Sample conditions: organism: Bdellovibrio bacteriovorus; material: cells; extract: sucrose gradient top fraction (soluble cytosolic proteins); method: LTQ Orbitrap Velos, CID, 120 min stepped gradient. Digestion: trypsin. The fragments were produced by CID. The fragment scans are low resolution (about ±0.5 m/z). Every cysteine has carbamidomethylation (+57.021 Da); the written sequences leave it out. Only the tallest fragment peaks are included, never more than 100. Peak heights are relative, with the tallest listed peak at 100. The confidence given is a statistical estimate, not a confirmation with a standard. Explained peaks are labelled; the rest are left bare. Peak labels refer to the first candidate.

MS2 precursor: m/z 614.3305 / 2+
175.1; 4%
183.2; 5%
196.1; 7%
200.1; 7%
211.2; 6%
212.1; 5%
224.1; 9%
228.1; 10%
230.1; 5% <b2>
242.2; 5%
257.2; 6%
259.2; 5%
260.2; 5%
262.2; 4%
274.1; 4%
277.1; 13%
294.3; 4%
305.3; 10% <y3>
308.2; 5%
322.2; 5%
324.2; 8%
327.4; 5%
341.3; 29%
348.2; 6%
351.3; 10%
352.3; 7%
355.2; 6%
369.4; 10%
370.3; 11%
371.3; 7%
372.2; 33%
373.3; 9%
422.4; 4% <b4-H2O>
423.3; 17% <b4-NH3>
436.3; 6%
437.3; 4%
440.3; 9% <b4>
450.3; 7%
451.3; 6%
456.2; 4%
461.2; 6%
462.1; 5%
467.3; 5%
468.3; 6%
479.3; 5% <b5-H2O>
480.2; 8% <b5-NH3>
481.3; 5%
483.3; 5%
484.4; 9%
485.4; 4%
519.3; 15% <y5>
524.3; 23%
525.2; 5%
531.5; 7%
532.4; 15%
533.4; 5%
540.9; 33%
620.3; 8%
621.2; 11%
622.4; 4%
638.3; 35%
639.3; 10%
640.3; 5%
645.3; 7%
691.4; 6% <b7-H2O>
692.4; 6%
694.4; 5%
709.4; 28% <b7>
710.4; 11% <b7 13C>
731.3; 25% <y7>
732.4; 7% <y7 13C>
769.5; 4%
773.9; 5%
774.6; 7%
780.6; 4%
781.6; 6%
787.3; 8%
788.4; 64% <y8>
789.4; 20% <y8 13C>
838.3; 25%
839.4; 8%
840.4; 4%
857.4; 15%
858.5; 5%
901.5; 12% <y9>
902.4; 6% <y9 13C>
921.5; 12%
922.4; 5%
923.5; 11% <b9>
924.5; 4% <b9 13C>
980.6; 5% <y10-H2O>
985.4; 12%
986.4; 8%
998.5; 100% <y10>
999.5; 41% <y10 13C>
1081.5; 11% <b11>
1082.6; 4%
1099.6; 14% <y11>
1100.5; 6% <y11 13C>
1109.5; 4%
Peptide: KTPLGPDVDASK, 99%
Modifications: none | Elemental formula: C53H90N14O19 | Theoretical neutral mass: 1226.6507 Da | Mass error: -3.4 ppm | Matched intensity: 41% | Backbone bonds with an ion: 8 of 11 | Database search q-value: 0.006 | Protein: ATP-dependent zinc metalloprotease FtsH 1 (ftsH1, Q6MLS7) | Residues: 348-359 | Species: Bdellovibrio bacteriovorus